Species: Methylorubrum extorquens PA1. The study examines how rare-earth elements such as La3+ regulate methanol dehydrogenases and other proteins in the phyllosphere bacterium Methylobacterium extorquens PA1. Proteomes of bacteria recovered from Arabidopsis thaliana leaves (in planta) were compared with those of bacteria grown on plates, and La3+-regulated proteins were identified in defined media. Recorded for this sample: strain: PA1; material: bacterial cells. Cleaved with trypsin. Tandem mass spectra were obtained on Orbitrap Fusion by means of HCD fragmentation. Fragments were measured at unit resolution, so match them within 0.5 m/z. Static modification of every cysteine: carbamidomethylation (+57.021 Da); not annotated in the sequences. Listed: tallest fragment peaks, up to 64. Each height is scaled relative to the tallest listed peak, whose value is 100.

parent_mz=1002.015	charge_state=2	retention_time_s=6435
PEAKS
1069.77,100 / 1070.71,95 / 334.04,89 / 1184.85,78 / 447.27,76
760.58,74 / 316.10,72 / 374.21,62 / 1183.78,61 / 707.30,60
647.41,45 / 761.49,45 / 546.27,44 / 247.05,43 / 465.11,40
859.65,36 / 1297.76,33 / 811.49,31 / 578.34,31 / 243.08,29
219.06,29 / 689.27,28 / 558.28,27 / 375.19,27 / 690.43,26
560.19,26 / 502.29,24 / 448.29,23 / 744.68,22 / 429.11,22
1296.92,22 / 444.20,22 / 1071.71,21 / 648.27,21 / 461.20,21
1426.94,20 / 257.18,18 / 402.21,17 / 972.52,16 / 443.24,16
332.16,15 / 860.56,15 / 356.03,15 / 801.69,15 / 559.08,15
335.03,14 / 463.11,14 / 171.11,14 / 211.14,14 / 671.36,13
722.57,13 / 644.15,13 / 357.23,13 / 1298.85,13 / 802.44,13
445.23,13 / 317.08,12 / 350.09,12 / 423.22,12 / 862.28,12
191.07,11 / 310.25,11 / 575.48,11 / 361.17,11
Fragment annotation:
374.21	y4+
546.27	y6+ +GD
647.41	y7+ +T
760.58	y8+ +L
859.65	y9+ +V
972.52	y10+ +L
1069.77	y11+ +P
1183.78	y12+ +N
1296.92	y13+ +I
247.05	b2+ +DM
334.04	b3+ +S
465.11	b4+ +M
578.34	b5+ +L
707.30	b6+ +E
316.10	b3-H2O+
447.27	b4-H2O+
560.19	b5-H2O+
689.27	b6-H2O+
219.06	a2+
448.29	b4-H2O+ iso1
648.27	y7+ iso1
761.49	y8+ iso1
860.56	y9+ iso1
ID: DMSMLEINPLVLTGDGGLK
Conf.: 0.99
Other contenders: none in contention
Elemental formula: C86H147N21O29S2
Theoretical neutral mass: 2002.0115 Da
Share of listed intensity explained: 56%
Cleavages seen: 13 of 18
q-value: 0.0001
Measured neutral mass: 2002.015 Da
Order not shown by the fragments: D1-M2, G14-D15, G16-K19